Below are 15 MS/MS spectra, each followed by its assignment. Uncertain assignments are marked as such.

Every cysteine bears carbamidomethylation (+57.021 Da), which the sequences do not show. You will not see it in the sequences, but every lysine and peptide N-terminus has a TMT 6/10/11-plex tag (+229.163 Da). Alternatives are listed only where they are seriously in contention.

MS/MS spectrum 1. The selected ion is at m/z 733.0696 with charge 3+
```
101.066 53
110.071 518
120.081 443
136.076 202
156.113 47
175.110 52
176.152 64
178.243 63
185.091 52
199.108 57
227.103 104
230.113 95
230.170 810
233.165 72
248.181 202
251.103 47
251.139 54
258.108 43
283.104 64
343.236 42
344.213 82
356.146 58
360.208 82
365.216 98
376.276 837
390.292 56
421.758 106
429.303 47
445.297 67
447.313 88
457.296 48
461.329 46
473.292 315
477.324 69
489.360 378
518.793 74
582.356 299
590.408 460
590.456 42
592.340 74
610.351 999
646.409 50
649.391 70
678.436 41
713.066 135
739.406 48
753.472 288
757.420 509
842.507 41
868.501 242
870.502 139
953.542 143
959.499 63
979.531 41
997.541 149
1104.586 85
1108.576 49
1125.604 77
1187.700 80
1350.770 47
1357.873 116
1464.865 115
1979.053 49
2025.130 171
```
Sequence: NLH(+15.99)FLTTQEDYTLK (confidence 0.60)
Fragment matches: 376.276 y1, 489.360 y2, 590.408 y3, 753.472 y4, 868.501 y5, 997.541 y6, 1125.604 y7, 344.213 b1, 457.296 b2, 610.351 b3, 757.420 b4, 870.502 b5, 979.531 y6-H2O, 1108.576 y7-NH3, 592.340 b3-H2O, 739.406 b4-H2O, 953.542 b6-H2O, 429.303 a2, 582.356 a3, 842.507 a5, 230.113 int TQ, 258.108 int QE, 110.071 imm H, 120.081 imm F, 136.076 imm Y, 230.170 intact tag

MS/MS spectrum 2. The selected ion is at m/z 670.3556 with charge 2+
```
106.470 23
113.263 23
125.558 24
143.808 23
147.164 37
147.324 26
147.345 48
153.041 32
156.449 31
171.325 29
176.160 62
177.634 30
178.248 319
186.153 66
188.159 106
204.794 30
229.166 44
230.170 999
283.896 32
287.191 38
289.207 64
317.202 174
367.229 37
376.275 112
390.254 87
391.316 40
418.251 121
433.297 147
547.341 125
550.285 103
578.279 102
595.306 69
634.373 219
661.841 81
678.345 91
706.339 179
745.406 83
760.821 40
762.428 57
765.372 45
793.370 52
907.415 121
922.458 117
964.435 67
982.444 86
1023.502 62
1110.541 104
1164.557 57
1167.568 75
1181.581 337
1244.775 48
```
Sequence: STCQSNGK (confidence 0.99)
Modifications: only the fixed ones
Residues the ladder does not order: none
Fragment matches: 376.275 y1, 433.297 y2, 547.341 y3, 634.373 y4, 762.428 y5, 922.458 y6, 1023.502 y7, 317.202 b1, 418.251 b2, 578.279 b3, 706.339 b4, 793.370 b5, 907.415 b6, 964.435 b7, 745.406 y5-NH3, 289.207 a1, 390.254 a2, 550.285 a3, 678.345 a4, 765.372 a5, 661.841 p-NH3++, 230.170 intact tag

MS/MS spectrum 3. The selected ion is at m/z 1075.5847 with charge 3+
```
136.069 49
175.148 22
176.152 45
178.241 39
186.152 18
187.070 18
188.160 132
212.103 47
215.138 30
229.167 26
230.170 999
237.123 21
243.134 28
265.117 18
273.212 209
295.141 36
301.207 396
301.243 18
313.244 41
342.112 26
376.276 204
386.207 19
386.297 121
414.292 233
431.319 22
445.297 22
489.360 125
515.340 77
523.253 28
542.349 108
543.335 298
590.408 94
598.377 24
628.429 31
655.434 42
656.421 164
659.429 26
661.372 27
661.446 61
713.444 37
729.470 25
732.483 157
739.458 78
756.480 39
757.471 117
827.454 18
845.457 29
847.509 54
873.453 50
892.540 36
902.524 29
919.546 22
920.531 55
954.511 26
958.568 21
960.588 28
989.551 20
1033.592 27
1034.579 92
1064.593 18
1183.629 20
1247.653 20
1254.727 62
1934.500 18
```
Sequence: AIQ(+0.98)LTYNPDESSKPNM(+15.99)IDAATLK (confidence 0.85)
Modifications: deamidation on Q3 and oxidation on M16
Residues the ladder does not order: P8-M16
Fragment matches: 376.276 y1, 489.360 y2, 590.408 y3, 661.446 y4, 732.483 y5, 847.509 y6, 960.588 y7, 301.207 b1, 414.292 b2, 543.335 b3, 656.421 b4, 757.471 b5, 920.531 b6, 1034.579 b7, 1254.727 y10-CH4SO, 739.458 b5-H2O, 902.524 b6-H2O, 273.212 a1, 386.297 a2, 515.340 a3, 628.429 a4, 729.470 a5, 892.540 a6, 187.070 int DA, 212.103 int NP, 215.138 int LT, 237.123 int TY-CO, 243.134 int IQ(+0.98), 265.117 int TY, 445.297 int SK, 542.349 int SKP, 661.372 int ESSK, 873.453 int PDESSK, 230.170 intact tag

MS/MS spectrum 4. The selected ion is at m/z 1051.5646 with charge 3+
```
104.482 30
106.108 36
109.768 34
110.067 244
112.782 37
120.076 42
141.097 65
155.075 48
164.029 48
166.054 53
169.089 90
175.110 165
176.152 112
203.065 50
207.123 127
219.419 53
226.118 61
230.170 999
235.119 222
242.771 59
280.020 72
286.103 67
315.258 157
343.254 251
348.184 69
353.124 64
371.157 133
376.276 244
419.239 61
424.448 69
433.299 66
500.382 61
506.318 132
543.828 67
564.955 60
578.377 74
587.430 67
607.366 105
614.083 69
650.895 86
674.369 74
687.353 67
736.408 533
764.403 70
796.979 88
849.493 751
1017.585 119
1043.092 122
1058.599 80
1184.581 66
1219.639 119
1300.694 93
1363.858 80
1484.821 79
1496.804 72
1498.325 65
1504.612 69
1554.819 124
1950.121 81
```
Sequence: IYTELPASDTPHLAINQGLQLSAGSVAR picked at isotope +1 (confidence 0.80); else IYTELPASDTPHLAIN(+0.98)QGLQLSAGSVAR (confidence 0.05)
The 1 Da shift has two readings: isotope or deamidation.
Fragment matches (best match): 1058.599 y11, 1300.694 y13, 1484.821 y15, 343.254 b1, 506.318 b2, 607.366 b3, 736.408 b4, 849.493 b5, 1017.585 b7, 1219.639 b9, 315.258 a1, 371.157 int PASD, 419.239 int PHLA, 230.170 intact tag

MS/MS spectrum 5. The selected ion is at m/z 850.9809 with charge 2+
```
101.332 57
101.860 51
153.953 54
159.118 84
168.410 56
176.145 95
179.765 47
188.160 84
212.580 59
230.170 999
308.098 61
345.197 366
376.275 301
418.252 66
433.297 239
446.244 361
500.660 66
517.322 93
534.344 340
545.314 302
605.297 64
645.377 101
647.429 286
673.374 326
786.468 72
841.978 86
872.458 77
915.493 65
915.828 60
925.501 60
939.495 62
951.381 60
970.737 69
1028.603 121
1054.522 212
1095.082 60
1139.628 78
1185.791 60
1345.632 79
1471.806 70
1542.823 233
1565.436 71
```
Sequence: DTVQIH(+15.99)DITGK (confidence 0.90)
Modifications: oxidation on H6
Residues the ladder does not order: none
Fragment matches: 376.275 y1, 433.297 y2, 534.344 y3, 647.429 y4, 915.493 y6, 1028.603 y7, 345.197 b1, 446.244 b2, 545.314 b3, 673.374 b4, 786.468 b5, 939.495 b6, 1054.522 b7, 1139.628 y8-NH3, 418.252 a2, 517.322 a3, 645.377 a4, 841.978 p-H2O++, 230.170 intact tag

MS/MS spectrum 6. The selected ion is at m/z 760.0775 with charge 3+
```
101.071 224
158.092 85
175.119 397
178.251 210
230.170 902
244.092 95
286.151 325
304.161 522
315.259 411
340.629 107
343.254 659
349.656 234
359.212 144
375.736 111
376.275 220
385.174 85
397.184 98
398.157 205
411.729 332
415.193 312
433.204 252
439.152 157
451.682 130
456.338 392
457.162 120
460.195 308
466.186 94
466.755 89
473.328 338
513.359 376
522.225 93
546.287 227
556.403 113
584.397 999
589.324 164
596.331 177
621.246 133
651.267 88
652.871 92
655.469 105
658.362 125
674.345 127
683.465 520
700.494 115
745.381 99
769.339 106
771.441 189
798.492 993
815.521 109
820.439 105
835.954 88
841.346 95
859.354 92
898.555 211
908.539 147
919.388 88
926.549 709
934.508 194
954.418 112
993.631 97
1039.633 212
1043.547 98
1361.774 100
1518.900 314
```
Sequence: IIGAVDQIQLTQAQLEER with an aluminium ion in place of three protons (+23.958 Da) (unlocalised) (confidence 0.90)
Fragment matches: 175.119 y1, 304.161 y2, 457.162 y3, 349.656 y5++, 769.339 y6, 385.174 y6++, 343.254 b1, 456.338 b2, 513.359 b3, 584.397 b4, 683.465 b5, 798.492 b6, 926.549 b7, 1039.633 b8, 158.092 y1-NH3, 286.151 y2-H2O, 439.152 y3-H2O, 908.539 b7-H2O, 315.259 a1, 556.403 a4, 655.469 a5, 898.555 a7, 244.092 int DQ, 466.186 int AQLE(+23.96), 101.071 imm Q, 230.170 intact tag

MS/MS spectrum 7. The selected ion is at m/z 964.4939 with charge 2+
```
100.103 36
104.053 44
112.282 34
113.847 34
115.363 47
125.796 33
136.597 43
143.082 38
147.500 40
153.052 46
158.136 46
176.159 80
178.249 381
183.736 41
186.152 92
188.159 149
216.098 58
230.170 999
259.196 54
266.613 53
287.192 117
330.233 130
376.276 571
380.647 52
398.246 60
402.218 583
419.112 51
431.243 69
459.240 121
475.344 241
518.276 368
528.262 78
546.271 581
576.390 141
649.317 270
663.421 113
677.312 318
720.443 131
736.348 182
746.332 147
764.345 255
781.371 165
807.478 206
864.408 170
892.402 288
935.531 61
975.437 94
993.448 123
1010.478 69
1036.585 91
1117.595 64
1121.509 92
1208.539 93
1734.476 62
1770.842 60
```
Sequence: GDGSMSQTQSGSTVK (confidence 0.99)
Modifications: only the fixed ones
Residues the ladder does not order: none
Fragment matches: 376.276 y1, 475.344 y2, 576.390 y3, 663.421 y4, 720.443 y5, 807.478 y6, 935.531 y7, 1036.585 y8, 287.192 b1, 402.218 b2, 459.240 b3, 546.271 b4, 677.312 b5, 764.345 b6, 892.402 b7, 993.448 b8, 1121.509 b9, 1208.539 b10, 528.262 b4-H2O, 746.332 b6-H2O, 975.437 b8-H2O, 259.196 a1, 431.243 a3, 518.276 a4, 649.317 a5, 736.348 a6, 864.408 a7, 216.098 int SQ, 104.053 imm M, 230.170 intact tag

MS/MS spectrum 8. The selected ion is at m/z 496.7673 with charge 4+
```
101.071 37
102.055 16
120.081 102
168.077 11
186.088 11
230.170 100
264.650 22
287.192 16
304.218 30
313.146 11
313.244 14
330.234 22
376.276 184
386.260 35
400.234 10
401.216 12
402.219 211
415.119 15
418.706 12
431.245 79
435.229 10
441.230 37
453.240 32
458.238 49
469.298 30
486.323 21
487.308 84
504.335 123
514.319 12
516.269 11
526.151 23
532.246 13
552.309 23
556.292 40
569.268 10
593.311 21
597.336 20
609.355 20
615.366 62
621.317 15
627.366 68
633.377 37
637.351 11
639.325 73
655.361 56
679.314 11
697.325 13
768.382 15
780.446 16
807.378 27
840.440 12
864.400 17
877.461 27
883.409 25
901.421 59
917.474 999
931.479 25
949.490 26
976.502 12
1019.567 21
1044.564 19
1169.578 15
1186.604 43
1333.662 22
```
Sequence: unidentified

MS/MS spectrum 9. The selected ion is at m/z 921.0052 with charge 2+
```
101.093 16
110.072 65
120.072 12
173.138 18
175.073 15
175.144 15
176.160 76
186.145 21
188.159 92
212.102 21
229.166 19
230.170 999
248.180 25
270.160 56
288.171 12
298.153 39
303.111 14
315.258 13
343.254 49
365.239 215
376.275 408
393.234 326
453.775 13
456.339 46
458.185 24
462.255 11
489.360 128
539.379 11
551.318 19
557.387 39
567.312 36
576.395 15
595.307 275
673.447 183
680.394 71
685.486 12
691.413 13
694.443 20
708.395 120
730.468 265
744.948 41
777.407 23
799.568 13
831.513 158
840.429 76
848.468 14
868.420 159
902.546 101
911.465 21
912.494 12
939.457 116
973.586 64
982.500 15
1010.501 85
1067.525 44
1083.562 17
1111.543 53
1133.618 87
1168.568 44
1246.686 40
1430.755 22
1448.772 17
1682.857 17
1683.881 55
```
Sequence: YW(+15.99)LCAATGPSIK (confidence 0.90)
Modifications: oxidation on W2
Residues the ladder does not order: none
Fragment matches: 376.275 y1, 489.360 y2, 576.395 y3, 673.447 y4, 730.468 y5, 831.513 y6, 902.546 y7, 973.586 y8, 1133.618 y9, 567.312 y9++, 1448.772 y11, 393.234 b1, 595.307 b2, 708.395 b3, 868.420 b4, 939.457 b5, 1010.501 b6, 1111.543 b7, 1168.568 b8, 1430.755 y11-H2O, 365.239 a1, 680.394 a3, 840.429 a4, 911.465 a5, 982.500 a6, 912.494 p-NH3++, 303.111 int CAA, 230.170 intact tag

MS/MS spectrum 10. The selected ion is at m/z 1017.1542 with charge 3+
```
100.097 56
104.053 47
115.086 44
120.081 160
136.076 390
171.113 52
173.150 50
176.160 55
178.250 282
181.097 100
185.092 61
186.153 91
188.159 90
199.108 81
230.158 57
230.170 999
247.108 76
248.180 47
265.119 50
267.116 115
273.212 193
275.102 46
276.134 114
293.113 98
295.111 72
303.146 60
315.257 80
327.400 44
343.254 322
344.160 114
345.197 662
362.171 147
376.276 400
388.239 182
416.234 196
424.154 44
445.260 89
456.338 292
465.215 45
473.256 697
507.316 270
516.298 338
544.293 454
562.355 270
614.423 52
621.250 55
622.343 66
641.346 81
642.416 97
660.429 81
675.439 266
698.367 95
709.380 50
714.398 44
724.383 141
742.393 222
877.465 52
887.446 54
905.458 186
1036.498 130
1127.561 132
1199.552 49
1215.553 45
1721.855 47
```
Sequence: DAGAPTYMYEFQYRPSFSSDMK (confidence 0.99)
Modifications: only the fixed ones
Residues the ladder does not order: F11-R14, P15-S18
Fragment matches: 376.276 y1, 507.316 y2, 622.343 y3, 709.380 y4, 1127.561 y8, 1721.855 y12, 345.197 b1, 416.234 b2, 473.256 b3, 544.293 b4, 641.346 b5, 742.393 b6, 905.458 b7, 1036.498 b8, 1199.552 b9, 724.383 b6-H2O, 887.446 b7-H2O, 388.239 a2, 445.260 a3, 516.298 a4, 714.398 a6, 877.465 a7, 171.113 int PT-CO, 181.097 int PT-H2O, 185.092 int PS, 199.108 int PT, 247.108 int TY-H2O, 265.119 int TY, 267.116 int YM-CO, 275.102 int YE-H2O, 276.134 int FQ, 293.113 int YE, 295.111 int YM, 344.160 int PTY-H2O, 362.171 int PTY, 424.154 int MYE, 621.250 int PSFSSD, 104.053 imm M, 120.081 imm F, 136.076 imm Y, 230.170 intact tag

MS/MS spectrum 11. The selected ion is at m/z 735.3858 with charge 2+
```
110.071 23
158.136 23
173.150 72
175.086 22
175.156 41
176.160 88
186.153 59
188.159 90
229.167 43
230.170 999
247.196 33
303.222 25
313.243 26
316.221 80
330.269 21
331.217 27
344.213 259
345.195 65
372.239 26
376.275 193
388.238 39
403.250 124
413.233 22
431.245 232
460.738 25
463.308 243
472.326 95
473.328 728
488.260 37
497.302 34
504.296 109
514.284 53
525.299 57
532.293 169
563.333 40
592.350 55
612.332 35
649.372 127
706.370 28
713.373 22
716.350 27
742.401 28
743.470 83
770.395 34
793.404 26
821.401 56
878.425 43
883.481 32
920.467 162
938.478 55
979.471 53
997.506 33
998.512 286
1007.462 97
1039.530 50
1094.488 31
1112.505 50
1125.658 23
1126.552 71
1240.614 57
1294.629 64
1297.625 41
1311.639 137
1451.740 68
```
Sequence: NSTW(+15.99)SGESK (confidence 0.75)
Fragment matches: 376.275 y1, 463.308 y2, 592.350 y3, 649.372 y4, 938.478 y6, 1039.530 y7, 1126.552 y8, 344.213 b1, 431.245 b2, 532.293 b3, 821.401 b5, 878.425 b6, 1007.462 b7, 1094.488 b8, 920.467 y6-H2O, 460.738 y6-H2O++, 413.233 b2-H2O, 514.284 b3-H2O, 716.350 b4-H2O, 316.221 a1, 403.250 a2, 504.296 a3, 793.404 a5, 979.471 a7, 230.170 intact tag

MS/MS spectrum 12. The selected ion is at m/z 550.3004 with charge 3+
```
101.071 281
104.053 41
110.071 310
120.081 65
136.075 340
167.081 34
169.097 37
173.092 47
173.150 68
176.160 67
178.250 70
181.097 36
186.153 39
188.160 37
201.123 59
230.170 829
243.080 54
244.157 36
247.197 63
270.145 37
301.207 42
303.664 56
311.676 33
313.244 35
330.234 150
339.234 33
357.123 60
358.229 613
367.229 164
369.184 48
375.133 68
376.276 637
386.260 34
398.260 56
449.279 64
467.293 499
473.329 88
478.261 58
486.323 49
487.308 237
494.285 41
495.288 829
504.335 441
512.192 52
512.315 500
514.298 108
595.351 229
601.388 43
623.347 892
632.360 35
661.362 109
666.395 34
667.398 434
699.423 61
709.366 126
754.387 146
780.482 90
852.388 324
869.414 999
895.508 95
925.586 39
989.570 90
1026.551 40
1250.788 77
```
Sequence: QHQMDIYQK (confidence 0.99)
Modifications: only the fixed ones
Residues the ladder does not order: none
Fragment matches: 376.276 y1, 504.335 y2, 667.398 y3, 780.482 y4, 895.508 y5, 1026.551 y6, 358.229 b1, 495.288 b2, 623.347 b3, 754.387 b4, 869.414 b5, 486.323 y2-H2O, 487.308 y2-NH3, 244.157 y2-NH3++, 478.261 b2-NH3, 303.664 b3-NH3++, 369.184 b4-NH3++, 852.388 b5-NH3, 330.234 a1, 467.293 a2, 595.351 a3, 375.133 int QMD, 512.192 int HQMD, 101.071 imm Q, 104.053 imm M, 110.071 imm H, 136.075 imm Y, 230.170 intact tag

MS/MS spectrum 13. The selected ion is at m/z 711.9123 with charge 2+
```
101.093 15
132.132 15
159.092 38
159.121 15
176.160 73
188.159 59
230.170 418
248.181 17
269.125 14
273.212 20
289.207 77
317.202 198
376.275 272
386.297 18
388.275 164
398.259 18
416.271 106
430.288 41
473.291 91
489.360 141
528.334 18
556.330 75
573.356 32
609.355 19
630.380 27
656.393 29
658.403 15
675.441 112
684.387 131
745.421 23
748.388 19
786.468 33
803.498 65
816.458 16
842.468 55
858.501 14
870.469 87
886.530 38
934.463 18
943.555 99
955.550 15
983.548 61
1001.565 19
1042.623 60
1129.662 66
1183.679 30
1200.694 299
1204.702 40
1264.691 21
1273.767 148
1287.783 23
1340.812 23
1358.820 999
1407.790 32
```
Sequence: SVGM(+15.99)QWLK (confidence 0.99)
Modifications: oxidation on M4
Residues the ladder does not order: none
Fragment matches: 376.275 y1, 489.360 y2, 675.441 y3, 803.498 y4, 317.202 b1, 416.271 b2, 473.291 b3, 748.388 b5, 934.463 b6, 786.468 y4-NH3, 886.530 y5-CH4SO, 943.555 y6-CH4SO, 1042.623 y7-CH4SO, 398.259 b2-H2O, 556.330 b4-CH4SO, 684.387 b5-CH4SO, 870.469 b6-CH4SO, 983.548 b7-CH4SO, 289.207 a1, 388.275 a2, 159.092 imm W, 230.170 intact tag

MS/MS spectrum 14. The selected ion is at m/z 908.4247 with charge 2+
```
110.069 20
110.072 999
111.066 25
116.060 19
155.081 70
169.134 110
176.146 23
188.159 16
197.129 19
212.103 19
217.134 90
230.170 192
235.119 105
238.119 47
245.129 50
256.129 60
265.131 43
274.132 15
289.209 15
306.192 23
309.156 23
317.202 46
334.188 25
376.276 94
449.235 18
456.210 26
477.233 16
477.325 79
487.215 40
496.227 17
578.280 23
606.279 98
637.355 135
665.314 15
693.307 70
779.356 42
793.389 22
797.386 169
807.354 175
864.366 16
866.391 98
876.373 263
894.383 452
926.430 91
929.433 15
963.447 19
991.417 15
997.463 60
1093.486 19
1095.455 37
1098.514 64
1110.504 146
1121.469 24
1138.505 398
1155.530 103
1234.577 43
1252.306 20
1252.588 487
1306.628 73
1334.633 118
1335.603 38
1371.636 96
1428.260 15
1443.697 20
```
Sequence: SCESNSPFPVHPGTA (confidence 0.90)
Modifications: only the fixed ones
Residues the ladder does not order: P7-F8, P9-V10, H11-A15
Fragment matches: 317.202 b1, 477.233 b2, 606.279 b3, 693.307 b4, 807.354 b5, 894.383 b6, 1138.505 b8, 1334.633 b10, 876.373 b6-H2O, 1121.469 b8-NH3, 289.209 a1, 449.235 a2, 578.280 a3, 665.314 a4, 779.356 a5, 866.391 a6, 1110.504 a8, 1306.628 a10, 155.081 int PG, 169.134 int PV-CO, 197.129 int PV, 217.134 int PF-CO, 235.119 int HP, 238.119 int PGT-H2O, 245.129 int PF, 256.129 int PGT, 334.188 int PVH, 110.072 imm H, 230.170 intact tag

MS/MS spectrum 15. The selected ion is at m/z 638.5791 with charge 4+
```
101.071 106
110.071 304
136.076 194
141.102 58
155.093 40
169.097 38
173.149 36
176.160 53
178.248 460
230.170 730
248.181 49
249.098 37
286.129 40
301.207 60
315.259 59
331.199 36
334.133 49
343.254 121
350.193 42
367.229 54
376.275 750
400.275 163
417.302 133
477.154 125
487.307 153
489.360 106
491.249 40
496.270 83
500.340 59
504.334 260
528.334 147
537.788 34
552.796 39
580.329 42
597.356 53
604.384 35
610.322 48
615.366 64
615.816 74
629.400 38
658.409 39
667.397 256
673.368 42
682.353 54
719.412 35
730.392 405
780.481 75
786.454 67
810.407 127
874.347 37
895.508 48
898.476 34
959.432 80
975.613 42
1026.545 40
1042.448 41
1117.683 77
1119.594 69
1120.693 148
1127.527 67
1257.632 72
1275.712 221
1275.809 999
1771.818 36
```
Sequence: unidentified

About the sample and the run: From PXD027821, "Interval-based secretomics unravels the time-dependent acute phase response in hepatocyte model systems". The biological source of the sample is Homo sapiens. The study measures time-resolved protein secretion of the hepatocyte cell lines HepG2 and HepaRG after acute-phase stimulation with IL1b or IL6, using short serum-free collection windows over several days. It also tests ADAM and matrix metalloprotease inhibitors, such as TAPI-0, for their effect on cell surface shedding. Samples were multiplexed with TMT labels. Cleavage enzyme: trypsin. Measurements were performed with Q Exactive as the instrument.